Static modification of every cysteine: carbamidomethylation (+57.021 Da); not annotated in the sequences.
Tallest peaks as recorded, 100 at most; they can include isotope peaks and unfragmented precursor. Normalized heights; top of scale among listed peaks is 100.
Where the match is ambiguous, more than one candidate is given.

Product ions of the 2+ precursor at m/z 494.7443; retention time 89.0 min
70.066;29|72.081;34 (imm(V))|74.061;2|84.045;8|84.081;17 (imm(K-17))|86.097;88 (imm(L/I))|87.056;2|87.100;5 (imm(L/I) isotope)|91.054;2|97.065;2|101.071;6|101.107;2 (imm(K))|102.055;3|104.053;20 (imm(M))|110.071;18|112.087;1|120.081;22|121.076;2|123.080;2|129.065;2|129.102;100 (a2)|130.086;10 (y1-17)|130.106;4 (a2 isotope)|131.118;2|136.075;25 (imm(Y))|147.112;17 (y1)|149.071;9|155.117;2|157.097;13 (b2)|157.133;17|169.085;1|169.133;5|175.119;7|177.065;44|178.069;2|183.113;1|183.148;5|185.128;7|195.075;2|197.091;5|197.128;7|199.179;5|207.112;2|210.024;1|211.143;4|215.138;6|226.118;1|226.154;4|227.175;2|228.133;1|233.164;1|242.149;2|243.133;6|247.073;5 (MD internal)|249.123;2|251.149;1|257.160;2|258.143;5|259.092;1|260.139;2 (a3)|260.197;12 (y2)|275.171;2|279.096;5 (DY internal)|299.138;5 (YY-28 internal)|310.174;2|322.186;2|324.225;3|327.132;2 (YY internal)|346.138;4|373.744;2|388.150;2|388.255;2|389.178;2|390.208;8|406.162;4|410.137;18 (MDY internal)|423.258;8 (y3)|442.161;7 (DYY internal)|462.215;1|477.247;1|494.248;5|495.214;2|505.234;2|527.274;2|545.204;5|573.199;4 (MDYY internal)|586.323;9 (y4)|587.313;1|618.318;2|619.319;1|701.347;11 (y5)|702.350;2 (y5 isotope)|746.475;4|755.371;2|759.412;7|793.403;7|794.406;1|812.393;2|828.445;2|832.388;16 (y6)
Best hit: GVMDYYLK (prob. 99%)
Formula: C46H69N9O13S
Theoretical neutral mass: 987.4736 Da
Error: +0.5 ppm
Cleavages seen: 6 of 7
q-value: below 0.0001
Protein: Zinc finger and BTB domain-containing protein 7A (Zbtb7a, O88939)
Residues: 341-348
Species: Mus musculus
Neutral mass: 987.474 Da
Stretches of unproven order: G1-V2

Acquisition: The biological material was derived from Mus musculus. Sample conditions: strain: Pkd1 flox/flox; Pax8rtTA; TetOCre; material: primary kidney cell culture; extract: anti-Anks3 immunoprecipitate, 75 kDa gel band. The proteins were cleaved with trypsin. Data were collected on Q Exactive Plus.